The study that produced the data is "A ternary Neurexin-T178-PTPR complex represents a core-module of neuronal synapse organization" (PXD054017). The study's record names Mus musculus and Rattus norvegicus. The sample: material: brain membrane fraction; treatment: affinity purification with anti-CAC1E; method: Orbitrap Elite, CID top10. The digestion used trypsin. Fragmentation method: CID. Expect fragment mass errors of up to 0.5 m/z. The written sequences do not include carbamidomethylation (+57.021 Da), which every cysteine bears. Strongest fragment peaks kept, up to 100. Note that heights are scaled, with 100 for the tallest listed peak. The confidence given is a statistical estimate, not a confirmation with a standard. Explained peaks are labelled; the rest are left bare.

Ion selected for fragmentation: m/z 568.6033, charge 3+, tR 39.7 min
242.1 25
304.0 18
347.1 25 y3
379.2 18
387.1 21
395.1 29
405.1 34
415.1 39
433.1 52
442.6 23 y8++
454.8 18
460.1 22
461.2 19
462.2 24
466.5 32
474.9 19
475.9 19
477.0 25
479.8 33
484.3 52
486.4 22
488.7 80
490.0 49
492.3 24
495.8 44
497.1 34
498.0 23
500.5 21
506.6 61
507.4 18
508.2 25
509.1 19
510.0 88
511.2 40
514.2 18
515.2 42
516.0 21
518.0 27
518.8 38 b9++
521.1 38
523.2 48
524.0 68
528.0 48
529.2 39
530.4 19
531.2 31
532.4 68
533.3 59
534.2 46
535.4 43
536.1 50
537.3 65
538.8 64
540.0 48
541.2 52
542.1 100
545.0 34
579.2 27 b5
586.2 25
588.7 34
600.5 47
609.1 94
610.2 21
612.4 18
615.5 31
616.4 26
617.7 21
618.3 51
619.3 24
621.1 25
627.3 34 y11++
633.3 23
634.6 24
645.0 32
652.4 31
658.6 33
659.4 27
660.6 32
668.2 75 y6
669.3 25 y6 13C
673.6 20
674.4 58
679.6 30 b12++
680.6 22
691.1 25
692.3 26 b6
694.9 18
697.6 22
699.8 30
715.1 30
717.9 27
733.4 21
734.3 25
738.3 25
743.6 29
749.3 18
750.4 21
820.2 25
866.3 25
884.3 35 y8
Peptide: EASYQLQDTTGYTAR
ID confidence: high
PTMs: none; Formula: C72H110N20O28; Precursor error: +4.8 ppm; Share of listed intensity explained: 10%; Backbone bonds with an ion: 6 of 14; Observed mass: 1702.788 Da